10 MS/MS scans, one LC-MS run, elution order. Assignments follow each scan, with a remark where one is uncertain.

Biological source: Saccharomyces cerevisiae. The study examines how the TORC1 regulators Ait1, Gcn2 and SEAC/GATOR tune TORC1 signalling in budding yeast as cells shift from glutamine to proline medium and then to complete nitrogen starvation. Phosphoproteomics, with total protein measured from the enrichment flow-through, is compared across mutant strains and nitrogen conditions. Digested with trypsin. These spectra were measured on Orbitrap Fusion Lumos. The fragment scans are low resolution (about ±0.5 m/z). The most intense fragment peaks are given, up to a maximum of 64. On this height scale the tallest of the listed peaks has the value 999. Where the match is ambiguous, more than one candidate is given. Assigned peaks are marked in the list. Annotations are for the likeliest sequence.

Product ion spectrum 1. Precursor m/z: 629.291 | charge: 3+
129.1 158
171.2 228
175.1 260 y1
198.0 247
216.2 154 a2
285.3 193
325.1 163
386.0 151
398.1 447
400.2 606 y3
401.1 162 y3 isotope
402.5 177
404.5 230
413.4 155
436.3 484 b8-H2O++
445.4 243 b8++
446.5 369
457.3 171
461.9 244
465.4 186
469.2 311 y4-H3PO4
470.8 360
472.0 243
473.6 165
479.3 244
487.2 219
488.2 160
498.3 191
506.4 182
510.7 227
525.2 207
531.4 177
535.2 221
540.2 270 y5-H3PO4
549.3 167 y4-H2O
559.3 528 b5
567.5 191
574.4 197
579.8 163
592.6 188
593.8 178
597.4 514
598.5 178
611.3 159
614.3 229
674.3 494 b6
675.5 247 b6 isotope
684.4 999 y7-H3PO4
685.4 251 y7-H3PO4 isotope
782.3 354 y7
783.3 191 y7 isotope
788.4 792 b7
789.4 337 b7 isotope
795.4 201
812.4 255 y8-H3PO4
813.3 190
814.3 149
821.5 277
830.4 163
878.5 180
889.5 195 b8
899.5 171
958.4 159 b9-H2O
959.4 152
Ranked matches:
1. SRTTIDNTSQSGAS[Phospho]PQR (prob. 0.98)
Mods: phosphorylation on S14

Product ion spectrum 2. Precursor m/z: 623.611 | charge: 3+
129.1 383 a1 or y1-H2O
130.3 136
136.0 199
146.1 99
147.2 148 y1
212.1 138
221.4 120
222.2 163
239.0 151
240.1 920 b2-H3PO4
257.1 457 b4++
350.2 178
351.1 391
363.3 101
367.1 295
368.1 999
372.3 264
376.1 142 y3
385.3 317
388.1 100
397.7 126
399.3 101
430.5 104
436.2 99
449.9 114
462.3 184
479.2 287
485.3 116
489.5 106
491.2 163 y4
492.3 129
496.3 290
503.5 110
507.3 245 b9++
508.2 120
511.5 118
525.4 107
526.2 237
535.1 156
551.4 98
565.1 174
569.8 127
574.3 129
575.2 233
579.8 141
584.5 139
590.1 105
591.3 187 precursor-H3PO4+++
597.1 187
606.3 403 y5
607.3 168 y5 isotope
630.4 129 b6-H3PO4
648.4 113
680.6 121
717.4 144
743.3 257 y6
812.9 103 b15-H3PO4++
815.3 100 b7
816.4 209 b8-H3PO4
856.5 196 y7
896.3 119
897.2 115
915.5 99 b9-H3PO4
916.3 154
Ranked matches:
1. RT[Phospho]SSTDSVVIHDDNDK (prob. 0.85)
2. RTSSTDS[Phospho]VVIHDDNDK (prob. 0.05)
Mods: phosphorylation on T2

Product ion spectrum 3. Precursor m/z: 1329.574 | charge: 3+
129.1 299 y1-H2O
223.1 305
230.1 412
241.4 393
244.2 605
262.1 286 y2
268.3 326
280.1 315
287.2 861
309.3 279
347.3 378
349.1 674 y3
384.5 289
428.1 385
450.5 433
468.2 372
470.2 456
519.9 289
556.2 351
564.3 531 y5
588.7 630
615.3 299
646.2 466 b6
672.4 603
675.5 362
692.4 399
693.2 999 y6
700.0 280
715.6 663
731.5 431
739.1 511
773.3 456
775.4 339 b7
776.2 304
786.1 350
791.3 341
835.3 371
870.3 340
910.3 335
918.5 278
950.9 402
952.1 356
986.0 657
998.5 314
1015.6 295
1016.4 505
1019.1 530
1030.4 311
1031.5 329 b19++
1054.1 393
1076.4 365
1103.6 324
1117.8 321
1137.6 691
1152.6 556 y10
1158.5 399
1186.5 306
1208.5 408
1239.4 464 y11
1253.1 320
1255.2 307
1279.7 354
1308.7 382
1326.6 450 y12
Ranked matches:
1. VSTKDDEQSNEDNATANNQKDENISSENSEENTSDK (prob. 0.90)
Mods: none

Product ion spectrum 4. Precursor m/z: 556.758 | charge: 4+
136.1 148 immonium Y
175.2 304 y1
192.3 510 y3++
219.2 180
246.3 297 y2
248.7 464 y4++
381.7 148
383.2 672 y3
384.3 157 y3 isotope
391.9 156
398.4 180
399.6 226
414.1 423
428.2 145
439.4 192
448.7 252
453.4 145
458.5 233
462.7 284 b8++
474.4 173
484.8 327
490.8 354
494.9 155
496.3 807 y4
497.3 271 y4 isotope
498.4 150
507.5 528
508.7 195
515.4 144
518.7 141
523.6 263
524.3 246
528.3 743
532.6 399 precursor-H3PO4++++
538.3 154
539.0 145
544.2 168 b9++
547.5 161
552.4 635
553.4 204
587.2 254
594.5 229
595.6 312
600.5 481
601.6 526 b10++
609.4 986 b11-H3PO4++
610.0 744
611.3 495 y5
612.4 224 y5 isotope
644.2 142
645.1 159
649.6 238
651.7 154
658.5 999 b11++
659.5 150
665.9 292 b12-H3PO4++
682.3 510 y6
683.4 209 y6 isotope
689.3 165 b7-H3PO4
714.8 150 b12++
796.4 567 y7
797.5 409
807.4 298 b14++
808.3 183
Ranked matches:
1. RTS[Phospho]STSSHYNNINADLHAR (prob. 0.30)
2. RTSS[Phospho]TSSHYNNINADLHAR (prob. 0.20)
3. RT[Phospho]SSTSSHYNNINADLHAR (prob. 0.15)
4. RTSSTSS[Phospho]HYNNINADLHAR (prob. 0.15)
5. another sequence or form (prob. 0.20)

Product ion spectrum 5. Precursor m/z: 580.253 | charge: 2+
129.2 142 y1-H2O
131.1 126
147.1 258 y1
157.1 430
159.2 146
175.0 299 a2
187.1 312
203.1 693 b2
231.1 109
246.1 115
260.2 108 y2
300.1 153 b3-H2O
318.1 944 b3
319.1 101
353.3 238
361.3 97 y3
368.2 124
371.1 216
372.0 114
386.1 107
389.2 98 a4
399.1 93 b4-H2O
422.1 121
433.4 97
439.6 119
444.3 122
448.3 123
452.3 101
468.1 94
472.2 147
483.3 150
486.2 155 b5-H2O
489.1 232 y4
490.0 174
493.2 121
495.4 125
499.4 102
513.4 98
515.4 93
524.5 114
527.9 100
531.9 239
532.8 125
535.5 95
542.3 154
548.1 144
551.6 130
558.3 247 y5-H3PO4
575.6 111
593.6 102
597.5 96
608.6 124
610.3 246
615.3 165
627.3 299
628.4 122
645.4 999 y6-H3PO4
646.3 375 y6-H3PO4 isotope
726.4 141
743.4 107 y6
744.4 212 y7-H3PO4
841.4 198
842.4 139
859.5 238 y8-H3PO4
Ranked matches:
1. SDDVSS[Phospho]QTIK (prob. 0.80)
2. SDDVS[Phospho]SQTIK (prob. 0.15)

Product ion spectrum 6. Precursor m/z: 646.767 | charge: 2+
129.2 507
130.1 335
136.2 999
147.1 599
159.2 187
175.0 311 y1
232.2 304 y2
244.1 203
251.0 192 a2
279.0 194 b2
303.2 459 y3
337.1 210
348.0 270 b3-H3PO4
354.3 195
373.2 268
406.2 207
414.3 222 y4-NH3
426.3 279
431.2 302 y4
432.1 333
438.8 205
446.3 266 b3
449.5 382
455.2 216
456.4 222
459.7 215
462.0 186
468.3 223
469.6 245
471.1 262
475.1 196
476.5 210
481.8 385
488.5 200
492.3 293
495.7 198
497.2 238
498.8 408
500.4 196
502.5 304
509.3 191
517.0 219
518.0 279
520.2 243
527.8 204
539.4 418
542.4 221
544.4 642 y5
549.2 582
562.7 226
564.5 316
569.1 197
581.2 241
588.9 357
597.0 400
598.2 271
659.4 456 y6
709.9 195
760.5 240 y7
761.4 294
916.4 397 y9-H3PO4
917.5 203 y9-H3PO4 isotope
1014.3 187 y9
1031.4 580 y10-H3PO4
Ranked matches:
1. YDS[Phospho]STDLQAGR (prob. 0.70)
2. YDSS[Phospho]TDLQAGR (prob. 0.25)

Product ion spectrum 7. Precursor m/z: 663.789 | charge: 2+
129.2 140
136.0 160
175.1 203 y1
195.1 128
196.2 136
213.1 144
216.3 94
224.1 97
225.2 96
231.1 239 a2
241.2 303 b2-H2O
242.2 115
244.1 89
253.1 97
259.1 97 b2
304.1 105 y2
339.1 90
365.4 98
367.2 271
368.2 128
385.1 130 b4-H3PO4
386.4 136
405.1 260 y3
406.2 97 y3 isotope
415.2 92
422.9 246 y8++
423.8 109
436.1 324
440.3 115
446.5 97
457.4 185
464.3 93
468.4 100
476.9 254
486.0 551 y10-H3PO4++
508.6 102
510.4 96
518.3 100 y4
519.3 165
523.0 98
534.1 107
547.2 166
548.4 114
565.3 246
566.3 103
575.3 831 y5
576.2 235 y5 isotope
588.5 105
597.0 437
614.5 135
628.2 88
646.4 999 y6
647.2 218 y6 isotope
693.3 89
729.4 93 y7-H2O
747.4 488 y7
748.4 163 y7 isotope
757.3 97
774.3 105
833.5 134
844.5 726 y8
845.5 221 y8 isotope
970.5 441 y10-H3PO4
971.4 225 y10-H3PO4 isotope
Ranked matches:
1. EEGS[Phospho]PTAGITER (prob. 0.99)
Mods: phosphorylation on S4

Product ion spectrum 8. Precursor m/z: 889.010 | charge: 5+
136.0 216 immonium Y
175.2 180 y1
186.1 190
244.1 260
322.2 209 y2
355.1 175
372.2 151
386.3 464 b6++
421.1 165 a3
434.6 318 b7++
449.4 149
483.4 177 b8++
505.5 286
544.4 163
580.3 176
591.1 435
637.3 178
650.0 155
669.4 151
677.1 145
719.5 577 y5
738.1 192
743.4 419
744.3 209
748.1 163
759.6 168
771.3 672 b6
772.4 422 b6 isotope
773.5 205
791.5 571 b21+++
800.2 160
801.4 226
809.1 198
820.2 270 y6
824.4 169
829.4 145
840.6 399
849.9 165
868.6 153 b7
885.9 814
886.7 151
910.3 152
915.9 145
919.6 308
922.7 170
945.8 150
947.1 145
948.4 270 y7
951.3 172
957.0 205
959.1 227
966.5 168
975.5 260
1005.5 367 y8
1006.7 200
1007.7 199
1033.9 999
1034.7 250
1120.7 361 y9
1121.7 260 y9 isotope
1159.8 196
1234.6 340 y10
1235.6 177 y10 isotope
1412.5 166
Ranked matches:
1. YERPPQPPPAYDPNHRPPSSSENS[Phospho]AAANVNDGQTPYHFR (prob. 0.35)
2. YERPPQPPPAYDPNHRPPSSS[Phospho]ENSAAANVNDGQTPYHFR (prob. 0.20)
3. YERPPQPPPAYDPNHRPPS[Phospho]SSENSAAANVNDGQTPYHFR (prob. 0.15)
4. YERPPQPPPAYDPNHRPPSS[Phospho]SENSAAANVNDGQTPYHFR (prob. 0.15)
5. another sequence or form (prob. 0.15)

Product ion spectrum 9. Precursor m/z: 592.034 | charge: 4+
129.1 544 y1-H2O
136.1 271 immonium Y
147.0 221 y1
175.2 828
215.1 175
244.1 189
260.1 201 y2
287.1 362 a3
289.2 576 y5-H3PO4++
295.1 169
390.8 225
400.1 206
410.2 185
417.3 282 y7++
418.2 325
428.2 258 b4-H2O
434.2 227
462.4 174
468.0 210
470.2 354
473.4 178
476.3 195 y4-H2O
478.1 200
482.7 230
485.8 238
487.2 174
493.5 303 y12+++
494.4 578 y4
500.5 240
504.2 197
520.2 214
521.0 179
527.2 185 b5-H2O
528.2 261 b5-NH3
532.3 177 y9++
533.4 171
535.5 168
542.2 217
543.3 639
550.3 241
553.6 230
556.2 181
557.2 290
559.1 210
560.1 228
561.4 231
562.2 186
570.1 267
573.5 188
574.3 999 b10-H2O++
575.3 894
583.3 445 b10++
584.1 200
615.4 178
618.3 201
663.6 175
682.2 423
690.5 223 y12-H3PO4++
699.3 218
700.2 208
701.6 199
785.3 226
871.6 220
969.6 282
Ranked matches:
1. VKSMVDDIYNHETAST[Phospho]PHIK (prob. 0.60)
2. VKSMVDDIYNHET[Phospho]ASTPHIK (prob. 0.15)
3. VKS[Phospho]MVDDIYNHETASTPHIK (prob. 0.10)
4. VKSMVDDIYNHETAS[Phospho]TPHIK (prob. 0.05)

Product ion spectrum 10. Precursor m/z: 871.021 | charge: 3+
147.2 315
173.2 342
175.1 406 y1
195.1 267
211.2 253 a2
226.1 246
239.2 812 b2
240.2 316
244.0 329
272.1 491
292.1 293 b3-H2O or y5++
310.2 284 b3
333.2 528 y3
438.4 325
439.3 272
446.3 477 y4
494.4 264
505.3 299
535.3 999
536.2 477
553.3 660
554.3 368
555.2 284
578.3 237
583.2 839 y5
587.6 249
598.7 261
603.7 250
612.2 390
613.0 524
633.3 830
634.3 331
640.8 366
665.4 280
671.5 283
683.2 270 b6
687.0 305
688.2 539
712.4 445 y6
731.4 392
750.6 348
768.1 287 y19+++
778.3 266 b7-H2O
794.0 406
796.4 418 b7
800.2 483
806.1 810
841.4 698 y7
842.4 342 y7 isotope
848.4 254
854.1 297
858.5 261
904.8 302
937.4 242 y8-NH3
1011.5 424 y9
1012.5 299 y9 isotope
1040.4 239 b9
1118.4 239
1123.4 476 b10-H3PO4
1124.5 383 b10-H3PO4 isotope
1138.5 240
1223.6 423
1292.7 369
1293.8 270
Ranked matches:
1. HTAEDELEDT[Phospho]PS[Phospho]DGIEEHLSAR (prob. 0.99)
Mods: phosphorylation on T10 and phosphorylation on S12